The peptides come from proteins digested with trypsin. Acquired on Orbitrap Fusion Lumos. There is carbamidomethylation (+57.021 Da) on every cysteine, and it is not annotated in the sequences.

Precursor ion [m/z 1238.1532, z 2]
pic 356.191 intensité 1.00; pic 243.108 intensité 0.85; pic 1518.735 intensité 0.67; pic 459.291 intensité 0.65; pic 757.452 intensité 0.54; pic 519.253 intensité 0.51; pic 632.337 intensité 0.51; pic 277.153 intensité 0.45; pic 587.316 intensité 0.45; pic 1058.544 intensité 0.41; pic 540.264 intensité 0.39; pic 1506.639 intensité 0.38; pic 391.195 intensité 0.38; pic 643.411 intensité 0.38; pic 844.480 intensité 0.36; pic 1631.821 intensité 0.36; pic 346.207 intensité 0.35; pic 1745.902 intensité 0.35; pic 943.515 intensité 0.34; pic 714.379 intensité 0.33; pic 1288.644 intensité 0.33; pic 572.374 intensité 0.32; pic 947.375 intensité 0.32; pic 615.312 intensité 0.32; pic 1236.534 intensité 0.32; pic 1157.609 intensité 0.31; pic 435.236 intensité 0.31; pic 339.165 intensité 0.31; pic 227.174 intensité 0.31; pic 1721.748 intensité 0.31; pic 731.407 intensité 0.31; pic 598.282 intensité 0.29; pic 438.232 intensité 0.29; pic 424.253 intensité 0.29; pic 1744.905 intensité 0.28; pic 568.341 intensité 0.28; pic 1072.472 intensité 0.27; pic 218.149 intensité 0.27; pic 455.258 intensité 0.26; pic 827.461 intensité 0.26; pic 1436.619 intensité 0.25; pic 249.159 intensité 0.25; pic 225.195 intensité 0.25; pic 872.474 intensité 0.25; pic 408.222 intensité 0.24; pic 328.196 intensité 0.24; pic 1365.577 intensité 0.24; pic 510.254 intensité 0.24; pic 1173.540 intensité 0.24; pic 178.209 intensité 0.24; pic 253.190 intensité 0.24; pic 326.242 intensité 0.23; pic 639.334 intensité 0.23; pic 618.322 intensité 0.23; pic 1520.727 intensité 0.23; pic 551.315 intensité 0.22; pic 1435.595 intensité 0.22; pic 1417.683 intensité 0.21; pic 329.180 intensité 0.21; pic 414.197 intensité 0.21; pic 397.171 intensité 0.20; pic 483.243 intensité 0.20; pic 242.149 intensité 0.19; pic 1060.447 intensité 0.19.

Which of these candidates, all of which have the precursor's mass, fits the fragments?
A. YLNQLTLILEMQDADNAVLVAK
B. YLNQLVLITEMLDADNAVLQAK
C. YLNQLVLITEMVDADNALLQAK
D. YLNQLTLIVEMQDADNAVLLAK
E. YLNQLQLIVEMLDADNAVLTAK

C; YLNQLVLITEMVDADNALLQAK. b and y ions matched in the spectrum: 5 for A, 15 for B, 21 for C, 8 for D and 5 for E.

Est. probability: 0.99
Interpreted peaks:
| m/z | ion |
|---|---|
| 218.149 | y2 |
| 227.174 | int LI |
| 242.149 | int QL |
| 243.108 | int NQ |
| 249.159 | a2 |
| 277.153 | b2 |
| 326.242 | int LVL |
| 328.196 | y3-H2O |
| 329.180 | y3-NH3 |
| 346.207 | y3 |
| 356.191 | int LNQ |
| 391.195 | b3 |
| 414.197 | int DNAL |
| 455.258 | int NQLV |
| 459.291 | y4 |
| 519.253 | b4 |
| 572.374 | y5 |
| 615.312 | b5-NH3 |
| 632.337 | b5 |
| 643.411 | y6 |
| 714.379 | b6-NH3 |
| 731.407 | b6 |
| 757.452 | y7 |
| 827.461 | b7-NH3 |
| 844.480 | b7 |
| 872.474 | y8 |
| 943.515 | y9 |
| 1058.544 | y10 |
| 1157.609 | y11 |
| 1288.644 | y12 |
| 1417.683 | y13 |
| 1518.735 | y14 |
| 1631.821 | y15 |
| 1744.905 | y16 |
| 1745.902 | y16 iso1 |